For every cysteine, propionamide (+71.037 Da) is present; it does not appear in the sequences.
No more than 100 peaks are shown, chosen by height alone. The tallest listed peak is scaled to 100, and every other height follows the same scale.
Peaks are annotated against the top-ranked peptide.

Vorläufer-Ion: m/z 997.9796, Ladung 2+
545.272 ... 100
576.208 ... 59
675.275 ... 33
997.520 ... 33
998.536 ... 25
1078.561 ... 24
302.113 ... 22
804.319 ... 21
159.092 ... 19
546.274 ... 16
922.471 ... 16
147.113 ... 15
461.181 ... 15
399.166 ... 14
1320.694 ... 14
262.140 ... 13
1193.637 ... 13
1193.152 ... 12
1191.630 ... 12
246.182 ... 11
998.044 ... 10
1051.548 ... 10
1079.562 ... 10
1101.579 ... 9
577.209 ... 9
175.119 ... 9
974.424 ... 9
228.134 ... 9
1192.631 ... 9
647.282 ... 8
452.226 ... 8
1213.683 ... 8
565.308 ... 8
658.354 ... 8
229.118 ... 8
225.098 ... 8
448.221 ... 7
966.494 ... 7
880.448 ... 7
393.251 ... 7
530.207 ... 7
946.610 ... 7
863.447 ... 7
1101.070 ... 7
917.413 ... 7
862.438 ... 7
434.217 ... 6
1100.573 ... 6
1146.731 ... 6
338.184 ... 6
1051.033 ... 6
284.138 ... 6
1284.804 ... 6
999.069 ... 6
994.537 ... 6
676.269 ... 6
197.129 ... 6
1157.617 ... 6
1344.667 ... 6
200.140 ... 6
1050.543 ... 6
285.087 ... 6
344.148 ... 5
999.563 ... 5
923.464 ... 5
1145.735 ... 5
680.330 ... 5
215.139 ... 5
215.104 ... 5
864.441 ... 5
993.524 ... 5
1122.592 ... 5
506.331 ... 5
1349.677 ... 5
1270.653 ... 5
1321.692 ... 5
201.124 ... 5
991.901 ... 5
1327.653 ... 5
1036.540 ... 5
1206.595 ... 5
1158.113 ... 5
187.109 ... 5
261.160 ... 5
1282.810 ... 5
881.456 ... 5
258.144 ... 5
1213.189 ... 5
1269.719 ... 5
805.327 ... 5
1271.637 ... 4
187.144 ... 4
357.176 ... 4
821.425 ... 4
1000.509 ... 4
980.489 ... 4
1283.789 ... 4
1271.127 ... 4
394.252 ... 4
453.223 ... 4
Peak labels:
mz,ion
147.11,y_1 +K
262.14,y_2 +D
448.22,y_3 +W
545.27,y_4 +P
658.35,y_5 +I
821.43,y_6 +Y
922.47,y_7 +T
1078.56,y_9 +GV
1191.63,y_10 +L
1320.69,y_11 +E
461.18,b_3 +(-17.03)-QYW
576.21,b_4 +D
675.28,b_5 +V
804.32,b_6 +E
917.41,b_7 +L
974.42,b_8 +G
647.28,a_5
187.11,int. DV-CO
201.12,int. VT
215.10,int. DV
229.12,int. VE
258.14,int. GVT
284.14,int. PW
302.11,int. WD
344.15,int. DVE
399.17,int. PWD
159.09,Imm-W
546.27,y_4 M+1
577.21,b_4 M+1
805.33,b_6 M+1
1079.56,y_9 M+1
1192.63,y_10 M+1
1193.64,y_10 M+2
1321.69,y_11 M+1
ID: (-17.03)-QYWDVELGVTYIPWDK
Chance of being right: 0.99
Molecular formula: C97H131N19O27
Precursor error: -0.8 ppm
Share of listed intensity explained: 54%
Backbone bonds with an ion: 13 of 15
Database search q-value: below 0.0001
Measured neutral mass: 1993.945 Da
Order not shown by the fragments: Q1-W3

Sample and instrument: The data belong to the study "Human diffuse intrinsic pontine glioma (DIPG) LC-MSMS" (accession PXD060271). In terms of species, the sample is from Homo sapiens. The digesting enzyme was trypsin. Measured on Q Exactive HF (HCD).